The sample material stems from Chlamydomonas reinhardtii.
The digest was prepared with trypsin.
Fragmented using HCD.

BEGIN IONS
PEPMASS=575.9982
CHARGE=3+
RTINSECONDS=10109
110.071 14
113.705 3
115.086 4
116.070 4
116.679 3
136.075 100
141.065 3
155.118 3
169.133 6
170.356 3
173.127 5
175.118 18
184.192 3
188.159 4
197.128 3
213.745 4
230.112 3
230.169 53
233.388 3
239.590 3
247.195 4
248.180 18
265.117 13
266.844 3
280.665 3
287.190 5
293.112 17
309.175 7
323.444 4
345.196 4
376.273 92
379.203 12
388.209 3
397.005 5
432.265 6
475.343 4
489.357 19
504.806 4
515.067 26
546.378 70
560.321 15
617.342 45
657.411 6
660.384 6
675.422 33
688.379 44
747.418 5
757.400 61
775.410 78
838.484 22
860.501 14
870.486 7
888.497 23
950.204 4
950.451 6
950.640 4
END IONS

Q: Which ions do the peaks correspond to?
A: 376.273 y1 +K[TMT6plex] | 489.357 y2 +L | 546.378 y3 +G | 675.422 y4 +E | 838.484 y5 +Y | 432.265 b2 +[TMT6plex]-TT | 560.321 b3 +Q | 617.342 b4 +G | 688.379 b5 +A | 775.410 b6 +S | 888.497 b7 +I | 657.411 y4-H2O | 757.400 b6-H2O | 870.486 b7-H2O | 660.384 a5 | 747.418 a6 | 860.501 a7 | 230.112 internal TQ | 265.117 internal YE-CO | 293.112 internal YE | 136.075 immonium Y | 230.169 cleaved tag

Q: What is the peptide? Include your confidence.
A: [TMT6plex]-TTQGASIYEGLK[TMT6plex] 99%

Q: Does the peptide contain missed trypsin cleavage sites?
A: Missed sites: 0.

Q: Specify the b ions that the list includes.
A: b2, b3, b4, b5, b6 and b7.

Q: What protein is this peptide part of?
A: Flagellar radial spoke protein 6 (RSP6, Q01657), residues 17 to 28.

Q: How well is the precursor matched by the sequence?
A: The m/z should be 575.9978 in theory, so the error is +0.8 ppm.